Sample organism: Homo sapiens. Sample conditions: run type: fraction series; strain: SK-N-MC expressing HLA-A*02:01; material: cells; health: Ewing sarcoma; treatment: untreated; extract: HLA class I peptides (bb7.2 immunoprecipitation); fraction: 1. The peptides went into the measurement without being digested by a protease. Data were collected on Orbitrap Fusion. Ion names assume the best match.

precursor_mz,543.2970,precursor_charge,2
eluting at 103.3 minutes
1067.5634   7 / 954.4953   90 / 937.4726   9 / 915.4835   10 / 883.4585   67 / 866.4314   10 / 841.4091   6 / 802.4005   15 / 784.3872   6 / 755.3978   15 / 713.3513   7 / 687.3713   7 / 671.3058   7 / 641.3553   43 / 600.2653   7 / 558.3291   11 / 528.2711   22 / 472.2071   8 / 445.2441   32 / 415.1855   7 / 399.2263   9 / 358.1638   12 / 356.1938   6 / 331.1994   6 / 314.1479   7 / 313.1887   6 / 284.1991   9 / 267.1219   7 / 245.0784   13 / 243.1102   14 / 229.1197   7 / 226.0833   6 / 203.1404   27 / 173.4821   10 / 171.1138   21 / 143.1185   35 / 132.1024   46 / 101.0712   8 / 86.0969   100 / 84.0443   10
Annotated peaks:
mz,ion
132.10,y1
203.14,y2
331.20,y3
445.24,y4
558.33,y5
687.37,y6
802.40,y7
915.48,y8
171.11,b2
284.20,b3
399.23,b4
528.27,b5
641.36,b6
755.40,b7
883.46,b8
954.50,b9
313.19,y3-H2O
784.39,y7-H2O
866.43,b8-NH3
937.47,b9-NH3
143.12,a2
229.12,internal ID
243.11,internal NQ
245.08,internal DE
314.15,internal NQA
356.19,internal LNQ
358.16,internal IDE
472.21,internal DELN
84.04,imm(E-H2O)
86.10,imm(L/I)
101.07,imm(Q)
Sequence: GLIDELNQAL
Estimated confidence: almost certain
PTMs: none; Molecular formula: C47H80N12O17; Monoisotopic mass: 1084.5764 Da; Mass error: +2.8 ppm; Matched intensity: 91%; Source protein: Enoyl-CoA hydratase, mitochondrial (ECHS1, P30084); Neutral mass: 1084.579 Da; Order taken from the database: G1-L2